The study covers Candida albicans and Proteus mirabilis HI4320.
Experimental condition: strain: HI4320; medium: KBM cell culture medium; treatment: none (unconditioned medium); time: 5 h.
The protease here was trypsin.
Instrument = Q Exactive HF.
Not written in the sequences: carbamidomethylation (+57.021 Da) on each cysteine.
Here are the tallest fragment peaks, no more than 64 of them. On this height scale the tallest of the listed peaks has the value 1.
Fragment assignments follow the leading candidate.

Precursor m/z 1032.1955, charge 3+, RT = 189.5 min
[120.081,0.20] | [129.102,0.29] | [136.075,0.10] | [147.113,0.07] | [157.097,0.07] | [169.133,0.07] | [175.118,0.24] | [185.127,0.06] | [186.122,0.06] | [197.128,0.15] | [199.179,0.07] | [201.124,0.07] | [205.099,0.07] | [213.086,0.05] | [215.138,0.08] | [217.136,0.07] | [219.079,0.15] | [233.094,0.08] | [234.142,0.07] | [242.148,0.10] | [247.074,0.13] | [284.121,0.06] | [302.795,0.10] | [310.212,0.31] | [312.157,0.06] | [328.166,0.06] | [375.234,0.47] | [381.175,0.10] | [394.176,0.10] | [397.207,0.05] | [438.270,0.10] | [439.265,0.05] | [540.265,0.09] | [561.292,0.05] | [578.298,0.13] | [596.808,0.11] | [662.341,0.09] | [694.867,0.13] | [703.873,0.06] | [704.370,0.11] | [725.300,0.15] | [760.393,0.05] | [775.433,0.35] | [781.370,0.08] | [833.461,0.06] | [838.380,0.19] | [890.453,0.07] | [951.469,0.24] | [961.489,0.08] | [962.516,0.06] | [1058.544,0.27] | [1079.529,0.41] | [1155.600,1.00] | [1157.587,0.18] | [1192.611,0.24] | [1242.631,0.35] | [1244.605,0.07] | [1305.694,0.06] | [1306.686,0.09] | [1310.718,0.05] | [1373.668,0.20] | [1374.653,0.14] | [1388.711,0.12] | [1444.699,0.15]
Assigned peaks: 175.12 y1 | 185.13 IA internal | 197.13 LT-H2O internal | 201.12 SI internal | 205.10 TM-CO internal | 215.14 LT internal | 219.08 a2 | 233.09 TM internal | 242.15 LQ internal | 247.07 b2 | 284.12 PAD internal | 375.23 y3 | 381.18 PPAD internal | 397.21 PADL internal | 540.27 b9^2 | 561.29 y5 | 578.30 y11^2 | 596.81 b10^2 | 662.34 y6 | 694.87 b12-H2O^2 | 703.87 b12^2 | 725.30 b6 | 760.39 b13-H2O^2 | 775.43 y7 | 838.38 b7 | 890.45 y8 | 951.47 b8 | 961.49 y9 | 1058.54 y10 | 1079.53 b9 | 1155.60 y11 | 1192.61 b10 | 1242.63 y12 | 1305.69 b11 | 1373.67 y13 | 1444.70 y14
Sequence: DMVQNHLLQILTMIAMSPPADLTADSIR
Probability correct: 99%
Next best: nothing close
Monoisotopic mass: 3093.5661 Da
Intensity explained: 69%
Backbone bonds with an ion: 20 of 27
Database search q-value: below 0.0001
Organism: Proteus mirabilis
Measured neutral mass: 3093.565 Da
Order taken from the database: D1-M2, V3-H6, M13-I14, A24-D25, S26-I27